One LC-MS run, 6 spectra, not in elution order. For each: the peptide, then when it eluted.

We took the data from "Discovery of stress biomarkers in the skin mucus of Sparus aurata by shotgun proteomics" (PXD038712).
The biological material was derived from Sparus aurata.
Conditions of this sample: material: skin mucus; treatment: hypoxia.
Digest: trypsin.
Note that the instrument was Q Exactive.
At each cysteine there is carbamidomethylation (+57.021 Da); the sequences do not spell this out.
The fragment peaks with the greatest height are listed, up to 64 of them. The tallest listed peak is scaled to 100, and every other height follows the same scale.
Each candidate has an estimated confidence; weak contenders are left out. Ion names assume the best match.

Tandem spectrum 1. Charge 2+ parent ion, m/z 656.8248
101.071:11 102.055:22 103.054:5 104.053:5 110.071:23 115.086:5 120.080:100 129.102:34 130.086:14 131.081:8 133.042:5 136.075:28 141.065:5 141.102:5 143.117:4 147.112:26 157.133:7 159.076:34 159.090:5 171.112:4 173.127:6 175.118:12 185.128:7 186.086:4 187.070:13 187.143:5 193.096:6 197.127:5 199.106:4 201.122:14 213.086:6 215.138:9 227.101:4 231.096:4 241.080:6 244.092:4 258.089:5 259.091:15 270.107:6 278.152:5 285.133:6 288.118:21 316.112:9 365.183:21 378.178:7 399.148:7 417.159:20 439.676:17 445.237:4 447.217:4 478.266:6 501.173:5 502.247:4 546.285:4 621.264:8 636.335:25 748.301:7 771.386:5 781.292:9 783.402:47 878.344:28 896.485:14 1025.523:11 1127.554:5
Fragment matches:
147.112,y1 +K
278.152,y2 +M
365.183,y3 +S
478.266,y4 +I
636.335,y6 +GT
783.402,y7 +F
896.485,y8 +I
1025.523,y9 +E
159.076,b2 +TG
288.118,b3 +E
417.159,b4 +E
129.102,y1-H2O
130.086,y1-NH3
141.065,b2-H2O
270.107,b3-H2O
399.148,b4-H2O
131.081,a2
173.127,internal-IS-CO
187.070,internal-GE
187.143,internal-TI-CO
197.127,internal-TI-H2O
201.122,internal-IS
215.138,internal-TI
231.096,internal-EE-CO
241.080,internal-EE-H2O
259.091,internal-EE
316.112,internal-GEE
102.055,imm(E)
104.053,imm(M)
120.080,imm(F)
Proposed sequence: TGEEIFGTISMK [very strong, 99%]
Retention time: 98.9 min

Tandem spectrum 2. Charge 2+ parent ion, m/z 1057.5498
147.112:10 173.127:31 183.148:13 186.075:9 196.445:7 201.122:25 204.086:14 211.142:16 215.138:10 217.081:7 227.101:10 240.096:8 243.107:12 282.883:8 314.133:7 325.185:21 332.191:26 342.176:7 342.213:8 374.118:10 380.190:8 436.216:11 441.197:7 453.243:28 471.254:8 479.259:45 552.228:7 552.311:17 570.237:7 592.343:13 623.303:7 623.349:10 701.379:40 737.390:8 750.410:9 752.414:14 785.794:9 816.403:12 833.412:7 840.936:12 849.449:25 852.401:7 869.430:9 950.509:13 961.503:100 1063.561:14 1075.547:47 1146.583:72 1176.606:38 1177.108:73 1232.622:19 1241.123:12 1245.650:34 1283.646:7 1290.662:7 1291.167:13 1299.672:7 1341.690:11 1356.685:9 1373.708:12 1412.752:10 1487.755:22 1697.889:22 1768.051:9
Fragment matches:
147.112,y1 +K
332.191,y4 +GGA
479.259,y5 +F
592.343,y6 +I
750.410,y8 +SA
961.503,y10 +PN
1075.547,y11 +N
1146.583,y12 +A
1245.650,y13 +V
1373.708,y14 +Q
1487.755,y15 +N
1697.889,y17 +PL
849.449,y17^2+
201.122,b2 +TV
869.430,b8
1356.685,y14-NH3
840.936,y17-NH3^2+
852.401,b8-NH3
1232.622,b12-H2O
173.127,a2
183.148,internal-PL-CO
211.142,internal-PL
217.081,internal-SE
227.101,internal-EP
243.107,internal-NQ
314.133,internal-SEP
325.185,internal-PLN
342.176,internal-NQV
453.243,internal-PLNQ
552.311,internal-PLNQV
623.349,internal-PLNQVA
Proposed sequence: TVSEPLNQVANPNSAIFGGAK [very strong, 99%]
Retention time: 103.6 min

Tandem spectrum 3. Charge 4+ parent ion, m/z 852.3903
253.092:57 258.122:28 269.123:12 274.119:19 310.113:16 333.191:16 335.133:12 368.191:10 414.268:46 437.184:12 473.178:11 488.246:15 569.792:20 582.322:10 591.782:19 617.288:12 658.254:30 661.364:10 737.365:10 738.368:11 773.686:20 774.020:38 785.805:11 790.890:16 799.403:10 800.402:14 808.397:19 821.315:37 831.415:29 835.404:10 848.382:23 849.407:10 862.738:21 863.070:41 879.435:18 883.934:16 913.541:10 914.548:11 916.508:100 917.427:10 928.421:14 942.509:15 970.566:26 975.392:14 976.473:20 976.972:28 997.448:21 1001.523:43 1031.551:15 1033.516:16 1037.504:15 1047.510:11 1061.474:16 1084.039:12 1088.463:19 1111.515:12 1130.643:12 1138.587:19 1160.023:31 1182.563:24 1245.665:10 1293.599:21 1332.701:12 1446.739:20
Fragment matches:
488.246,y4
617.288,y5 +E
831.415,y7 +TI
1001.523,y9 +GI
1138.587,y10 +H
569.792,y10^2+
790.890,y14^2+
928.421,y16^2+ +CN(deam)
1111.515,y20^2+
1160.023,y21^2+ +P
773.686,y21^3+
1293.599,y24^2+ +PGL
862.738,y24^3+
253.092,b2 +DH
310.113,b3 +G
473.178,b4 +Y
658.254,b6 +NA
821.315,b7 +Y
975.392,b9 +PG
1088.463,b10 +L
335.133,internal-GYN
774.020,y21^3+ isotope
863.070,y24^3+ isotope
Proposed sequence: DHGYNAYPGLPASAHCN(deam)GAWQHGITIETPDR [very strong, 98%]
Retention time: 117.8 min

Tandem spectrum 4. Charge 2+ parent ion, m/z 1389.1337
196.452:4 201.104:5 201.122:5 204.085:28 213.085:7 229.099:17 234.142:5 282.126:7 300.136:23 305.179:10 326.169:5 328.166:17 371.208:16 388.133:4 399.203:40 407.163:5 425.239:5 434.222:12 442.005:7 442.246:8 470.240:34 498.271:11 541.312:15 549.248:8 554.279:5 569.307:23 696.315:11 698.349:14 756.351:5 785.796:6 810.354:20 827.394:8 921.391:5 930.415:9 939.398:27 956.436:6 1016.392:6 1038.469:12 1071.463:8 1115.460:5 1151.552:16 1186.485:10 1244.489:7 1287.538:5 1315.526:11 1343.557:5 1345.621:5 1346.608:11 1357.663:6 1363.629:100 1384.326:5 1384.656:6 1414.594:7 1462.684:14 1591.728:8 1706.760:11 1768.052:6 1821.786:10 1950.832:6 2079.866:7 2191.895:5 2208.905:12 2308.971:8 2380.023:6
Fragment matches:
234.142,y2 +SK
305.179,y3 +A
434.222,y4 +E
549.248,y5 +D
696.315,y6 +F
810.354,y7 +N
939.398,y8 +E
1038.469,y9 +V
1151.552,y10 +L
1363.629,y12 +PD
1462.684,y13 +V
1591.728,y14 +E
1706.760,y15 +D
1821.786,y16 +D
1950.832,y17 +E
2079.866,y18 +E
2208.905,y19 +E
300.136,b3 +APM
399.203,b4 +V
470.240,b5 +A
569.307,b6 +V
698.349,b7 +E
827.394,b8 +E
956.436,b9 +E
1071.463,b10 +D
1186.485,b11 +D
1315.526,b12 +E
1414.594,b13 +V
921.391,y8-H2O
1345.621,y12-H2O
1346.608,y12-NH3
2191.895,y19-NH3
282.126,b3-H2O
371.208,a4
442.246,a5
541.312,a6
1287.538,a12
201.104,internal-PM-CO
213.085,internal-PD
229.099,internal-PM
326.169,internal-EVP
328.166,internal-PMV
388.133,internal-EEE
425.239,internal-VPDL
498.271,internal-PMVAV
554.279,internal-PDLVE
Proposed sequence: APMVAVEEEDDEVPDLVENFDEASK [strong, 90%]
Retention time: 142.0 min

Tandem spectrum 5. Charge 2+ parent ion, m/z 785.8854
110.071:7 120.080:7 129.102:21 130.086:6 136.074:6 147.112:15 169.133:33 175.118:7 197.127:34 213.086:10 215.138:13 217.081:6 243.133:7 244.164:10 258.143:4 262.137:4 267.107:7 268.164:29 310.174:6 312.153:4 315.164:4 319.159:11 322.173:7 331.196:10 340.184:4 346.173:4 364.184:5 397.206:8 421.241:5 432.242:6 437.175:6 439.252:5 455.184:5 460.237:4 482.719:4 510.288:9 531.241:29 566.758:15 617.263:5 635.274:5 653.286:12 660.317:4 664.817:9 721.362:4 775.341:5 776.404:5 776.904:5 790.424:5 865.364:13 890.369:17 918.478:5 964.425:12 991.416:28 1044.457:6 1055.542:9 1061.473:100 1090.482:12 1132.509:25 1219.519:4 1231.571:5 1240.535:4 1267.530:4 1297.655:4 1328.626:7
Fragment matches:
175.118,y1 +R
964.425,y9
482.719,y9^2+
1061.473,y10 +P
531.241,y10^2+
1132.509,y11 +A
566.758,y11^2+
1231.571,y12 +V
1328.626,y13 +P
664.817,y13^2+
721.362,y14^2+ +L
243.133,b2 +EL
340.184,b3 +P
439.252,b4 +V
510.288,b5 +A
775.341,y7-H2O
890.369,y8-NH3
322.173,b3-H2O
421.241,b4-H2O
215.138,a2
169.133,internal-PV-CO
197.127,internal-PV
268.164,internal-PVA
Proposed sequence: ELPVAPGNTNMNSAR [very strong, 99%]
Retention time: 51.4 min

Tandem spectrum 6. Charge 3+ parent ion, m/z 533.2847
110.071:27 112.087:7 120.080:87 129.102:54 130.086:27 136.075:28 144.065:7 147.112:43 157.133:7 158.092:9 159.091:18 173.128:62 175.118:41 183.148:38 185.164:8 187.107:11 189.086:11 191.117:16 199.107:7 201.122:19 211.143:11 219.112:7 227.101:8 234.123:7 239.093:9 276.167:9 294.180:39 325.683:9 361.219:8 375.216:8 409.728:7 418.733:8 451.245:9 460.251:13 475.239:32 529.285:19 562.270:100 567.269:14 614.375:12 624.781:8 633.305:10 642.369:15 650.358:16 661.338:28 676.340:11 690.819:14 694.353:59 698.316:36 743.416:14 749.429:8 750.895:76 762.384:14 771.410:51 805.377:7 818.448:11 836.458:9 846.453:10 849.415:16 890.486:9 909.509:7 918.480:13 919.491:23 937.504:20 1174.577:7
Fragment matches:
175.118,y1 +R
475.239,y4 +GGW
562.270,y5 +S
661.338,y6 +V
762.384,y7 +T
849.415,y8 +S
1174.577,y11 +PEV
694.353,y13^2+ +GR
750.895,y14^2+ +L
211.143,b2 +PL
650.358,b6
325.683,b6^2+
749.429,b7 +V
375.216,b7^2+
836.458,b8 +S
418.733,b8^2+
937.504,b9 +T
158.092,y1-NH3
818.448,b8-H2O
409.728,b8-H2O^2+
919.491,b9-H2O
460.251,b9-H2O^2+
183.148,a2
909.509,a9
173.128,internal-TV-CO
187.107,internal-VS
189.086,internal-ST
199.107,internal-PE-CO
201.122,internal-TV
227.101,internal-PE
112.087,imm(R-NH3)
159.091,imm(W)
Proposed sequence: PLGRPEVSTVSGGWR [very strong, 99%]
Retention time: 75.0 min